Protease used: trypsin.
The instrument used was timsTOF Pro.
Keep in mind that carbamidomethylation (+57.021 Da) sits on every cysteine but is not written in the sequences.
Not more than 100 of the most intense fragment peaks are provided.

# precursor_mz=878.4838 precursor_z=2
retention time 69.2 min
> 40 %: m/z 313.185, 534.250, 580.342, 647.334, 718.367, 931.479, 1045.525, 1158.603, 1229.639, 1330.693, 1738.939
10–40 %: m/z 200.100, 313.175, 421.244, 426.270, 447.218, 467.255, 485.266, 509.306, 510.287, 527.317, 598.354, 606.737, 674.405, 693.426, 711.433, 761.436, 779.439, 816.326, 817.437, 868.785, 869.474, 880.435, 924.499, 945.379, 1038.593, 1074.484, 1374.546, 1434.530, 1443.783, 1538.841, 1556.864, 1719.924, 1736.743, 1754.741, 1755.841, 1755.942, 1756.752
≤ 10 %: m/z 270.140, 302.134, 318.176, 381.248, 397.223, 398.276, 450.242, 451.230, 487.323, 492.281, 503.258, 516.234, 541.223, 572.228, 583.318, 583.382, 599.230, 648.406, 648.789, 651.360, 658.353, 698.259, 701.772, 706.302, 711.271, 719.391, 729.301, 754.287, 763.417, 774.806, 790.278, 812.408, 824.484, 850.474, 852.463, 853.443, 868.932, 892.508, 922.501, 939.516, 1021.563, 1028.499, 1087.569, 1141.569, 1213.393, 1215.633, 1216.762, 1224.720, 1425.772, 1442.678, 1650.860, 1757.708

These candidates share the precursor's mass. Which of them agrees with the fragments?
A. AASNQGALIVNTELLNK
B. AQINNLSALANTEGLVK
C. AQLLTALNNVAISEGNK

Candidate C. The b and y ions that match come to 1 for A, 4 for B and 21 for C.

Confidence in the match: 0.99
Annotated peaks:
318.18 y3
447.22 y4
534.25 y5
647.33 y6
718.37 y7
817.44 y8
931.48 y9
1045.53 y10
1158.60 y11
1229.64 y12
1330.69 y13
1443.78 y14
1556.86 y15
200.10 b2
313.19 b3
426.27 b4
527.32 b5
598.35 b6
711.43 b7
939.52 b9
1038.59 b10
516.23 y5-H2O
1028.50 y10-NH3
1141.57 y11-NH3
1425.77 y14-H2O
1538.84 y15-H2O
509.31 b5-H2O
510.29 b5-NH3
580.34 b6-H2O
693.43 b7-H2O
922.50 b9-NH3
1021.56 b10-NH3
398.28 a4
869.47 parent-H2O++
1755.94 parent
Likely co-fragmented peptide: SSGPTEEQEECSVGAYYSTVDVIK (3+, m/z 879.06): y6 674.41, y7 761.44, y8 924.50, b9 945.38, y9 1087.57